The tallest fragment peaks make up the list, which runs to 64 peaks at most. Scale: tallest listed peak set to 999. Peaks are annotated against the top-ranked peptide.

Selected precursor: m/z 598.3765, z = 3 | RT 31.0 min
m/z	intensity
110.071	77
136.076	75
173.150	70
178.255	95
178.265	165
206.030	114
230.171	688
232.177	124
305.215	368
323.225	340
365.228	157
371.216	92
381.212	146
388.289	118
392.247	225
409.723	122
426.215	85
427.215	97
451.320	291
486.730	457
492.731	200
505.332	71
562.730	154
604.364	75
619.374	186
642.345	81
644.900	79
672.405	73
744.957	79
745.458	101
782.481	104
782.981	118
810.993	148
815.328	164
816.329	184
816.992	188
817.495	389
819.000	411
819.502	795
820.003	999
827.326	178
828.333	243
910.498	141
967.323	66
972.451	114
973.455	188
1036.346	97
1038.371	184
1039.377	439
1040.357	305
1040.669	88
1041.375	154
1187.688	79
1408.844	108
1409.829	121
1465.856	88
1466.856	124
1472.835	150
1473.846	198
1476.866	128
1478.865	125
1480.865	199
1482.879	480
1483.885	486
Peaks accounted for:
136.076  imm(Y)
305.215  intact tag
392.247  b1
451.320  y1
505.332  b2
619.374  b3
644.900  y5²⁺
910.498  b5
Rank 1: [+304.2071]-SLNYQK[+304.2071]K[+304.2071] (probable)
Elemental formula: C63[13C]21H140N14[15N]6O21 | Monoisotopic mass: 1792.1029 Da | Mass error: +2.7 ppm | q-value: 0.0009 | Protein: Methylcrotonoyl-CoA carboxylase beta chain, mitochondrial (Mccc2, Q3ULD5) | Residues: 293-299 | Species: Mus musculus | Neutral mass: 1792.108 Da | Residues whose order the peaks leave open: Y4-Q5

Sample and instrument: Organism: Mus musculus. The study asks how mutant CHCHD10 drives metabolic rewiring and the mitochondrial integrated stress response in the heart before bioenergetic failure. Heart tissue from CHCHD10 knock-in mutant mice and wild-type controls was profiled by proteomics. Experimental condition: material: heart. Digestion of the proteins employed trypsin. Instrument = Orbitrap Fusion Lumos; fragmentation = HCD.